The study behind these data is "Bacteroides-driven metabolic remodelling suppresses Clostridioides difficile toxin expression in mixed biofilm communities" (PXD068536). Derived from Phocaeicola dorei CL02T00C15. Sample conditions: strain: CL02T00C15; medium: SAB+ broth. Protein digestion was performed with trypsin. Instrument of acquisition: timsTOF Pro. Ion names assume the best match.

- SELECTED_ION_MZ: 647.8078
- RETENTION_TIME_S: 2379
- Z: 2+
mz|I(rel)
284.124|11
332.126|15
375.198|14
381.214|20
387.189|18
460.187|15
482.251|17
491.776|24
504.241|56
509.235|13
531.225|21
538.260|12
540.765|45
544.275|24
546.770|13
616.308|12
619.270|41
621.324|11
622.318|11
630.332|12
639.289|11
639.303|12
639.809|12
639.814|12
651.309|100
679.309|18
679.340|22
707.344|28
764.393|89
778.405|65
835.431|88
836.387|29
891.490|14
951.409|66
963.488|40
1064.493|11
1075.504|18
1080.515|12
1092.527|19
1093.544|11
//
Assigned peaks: 375.198: y3+ +EAR | 504.241: y4+ +E | 651.309: y5+ +F | 764.393: y6+ +L | 835.431: y7+ +A | 963.488: y8+ +Q | 482.251: y8++ | 1092.527: y9+ +E | 546.770: y9++ | 332.126: b3+ +AME | 460.187: b4+ +Q | 531.225: b5+ +A | 1075.504: y9-NH3+ | 538.260: y9-NH3++ | 639.289: p-NH3++
Putative peptide: AMEQALFEEAR
Confidence: 99%
Mass error: -1.0 ppm | Share of listed intensity explained: 49% | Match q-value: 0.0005 | Stretches of unproven order: A1-M2, E9-R11